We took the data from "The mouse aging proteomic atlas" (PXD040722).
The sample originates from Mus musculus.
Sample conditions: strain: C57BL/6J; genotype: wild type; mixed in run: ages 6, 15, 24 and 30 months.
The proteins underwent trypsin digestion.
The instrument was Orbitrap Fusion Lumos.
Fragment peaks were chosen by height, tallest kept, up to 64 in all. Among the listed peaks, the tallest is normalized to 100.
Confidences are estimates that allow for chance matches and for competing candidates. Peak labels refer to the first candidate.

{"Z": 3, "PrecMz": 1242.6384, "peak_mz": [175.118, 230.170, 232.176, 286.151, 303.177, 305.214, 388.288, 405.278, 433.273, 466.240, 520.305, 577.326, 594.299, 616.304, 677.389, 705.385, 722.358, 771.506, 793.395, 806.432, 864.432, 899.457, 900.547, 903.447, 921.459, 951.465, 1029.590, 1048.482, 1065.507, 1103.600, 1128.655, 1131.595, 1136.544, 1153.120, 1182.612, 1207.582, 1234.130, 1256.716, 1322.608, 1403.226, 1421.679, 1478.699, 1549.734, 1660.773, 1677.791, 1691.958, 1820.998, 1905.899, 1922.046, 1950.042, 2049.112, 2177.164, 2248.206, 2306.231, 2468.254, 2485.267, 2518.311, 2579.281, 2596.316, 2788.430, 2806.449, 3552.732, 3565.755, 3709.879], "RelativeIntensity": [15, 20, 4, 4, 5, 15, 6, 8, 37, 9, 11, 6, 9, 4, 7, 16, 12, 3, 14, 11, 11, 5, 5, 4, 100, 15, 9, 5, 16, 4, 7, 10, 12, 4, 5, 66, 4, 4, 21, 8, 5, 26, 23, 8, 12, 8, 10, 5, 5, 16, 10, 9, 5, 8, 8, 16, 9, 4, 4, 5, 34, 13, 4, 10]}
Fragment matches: b(6) (921.459), y(11) (1207.582), b(1) (433.273), y(14) (1478.699), y(15) (1549.734), y(12) (1322.608), b(12) (1950.042), b(4) (705.385), y(9) (1065.507), y(1) (175.118), tag ion (305.214), y(8) (951.465), y(6) (793.395), y(10) (1136.544), y(16) (1677.791), y(5) (722.358), b(5) (806.432), b(2) (520.305), y(7) (864.432), b(11) (1820.998), b(13) (2049.112), b(8) (1131.595), y(4) (594.299), b(14) (2177.164), y(3) (466.240), int PLQK(+304.21)EE (1029.590), y(23) 2+ (1403.226), b(10) (1691.958), y(16)-NH3 (1660.773), a(1) (405.278), a(4) (677.389), b(3) (577.326), y(13) (1421.679), y(23)-NH3 (2788.430), b(15) (2248.206), y(2) (303.177), y(9)-NH3 (1048.482), int PLQK(+304.21)E (900.547), y(18) (1905.899), a(12) (1922.046), a(8) (1103.600), b(6)-H2O (903.447), y(2)-NH3 (286.151), b(16) 2+ (1153.120), y(20) 2+ (1234.130), int PLQK(+304.21) (771.506)
Candidates, best first:
1. (+304.21)-QSGQTDPLQK(+304.21)EEVQAGVDAANSAAQQYQR (confidence 0.99)
PTMs: a TMTpro tag on the N-terminus and a TMTpro tag on K10; Calculated monoisotopic mass: 3724.8902 Da; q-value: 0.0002; Precursor neutral mass: 3724.893 Da; Residues whose order the peaks leave open: P7-L8